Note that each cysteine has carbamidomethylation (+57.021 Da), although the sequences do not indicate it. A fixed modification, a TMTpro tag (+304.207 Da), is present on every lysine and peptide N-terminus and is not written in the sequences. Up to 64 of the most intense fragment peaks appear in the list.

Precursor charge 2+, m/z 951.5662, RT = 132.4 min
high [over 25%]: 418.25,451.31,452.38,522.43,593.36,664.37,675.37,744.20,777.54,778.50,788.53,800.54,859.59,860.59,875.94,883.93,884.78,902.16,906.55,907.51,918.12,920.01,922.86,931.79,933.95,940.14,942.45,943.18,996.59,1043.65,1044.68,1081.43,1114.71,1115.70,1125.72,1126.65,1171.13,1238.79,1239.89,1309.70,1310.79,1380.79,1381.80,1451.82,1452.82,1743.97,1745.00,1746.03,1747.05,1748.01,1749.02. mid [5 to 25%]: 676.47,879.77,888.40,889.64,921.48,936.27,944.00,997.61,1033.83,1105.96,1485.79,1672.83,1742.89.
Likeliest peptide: IQELAHELAAAK, probability 99%
Molecular formula: C73[13C]14H146N18[15N]4O24 | Precursor error: -2.8 ppm | Share of listed intensity explained: 57% | Backbone bonds with an ion: 10 of 11 | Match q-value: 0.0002 | Protein: Peroxisomal membrane protein PEX14 (PEX14, O75381) | Order not fixed by the main ion series: Q2-E3
Fragment assignments: b1 418.25 | y1 451.31 | y1+i 452.38 | y2 or y7²⁺ 522.43 | y3 593.36 | y4 664.37 | b3 675.37 | b3+i 676.47 | y5 777.54 | y5+i 778.50 | b4 788.53 | b5 859.59 | b5+i 860.59 | y6-NH3 889.64 | y6 906.55 | y6+i 907.51 | prec-H2O²⁺ 942.45 | b6 996.59 | b6+i 997.61 | y7 1043.65 | y7+i 1044.68 | y8 1114.71 | y8+i 1115.70 | b7 1125.72 | b7+i 1126.65 | b8 1238.79 | b8+i 1239.89 | b9 1309.70 | b9+i 1310.79 | b10 1380.79 | b10+i 1381.80 | b11 1451.82 | b11+i 1452.82

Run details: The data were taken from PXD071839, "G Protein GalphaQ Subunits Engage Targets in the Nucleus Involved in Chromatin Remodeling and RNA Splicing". The sample analysed here came from Homo sapiens. The sample: strain: HEK293A; material: cells; extract: streptavidin pulldown of biotinylated proteins; multiplexed conditions: Galphaq(Q209L)-TurboID, Galphaq(wild type)-TurboID, TurboID-CaaX control. Proteolysis was carried out with trypsin. Spectra were acquired by CID fragmentation; the instrument was Orbitrap Fusion. Fragments were measured at unit resolution, so match them within 0.5 m/z.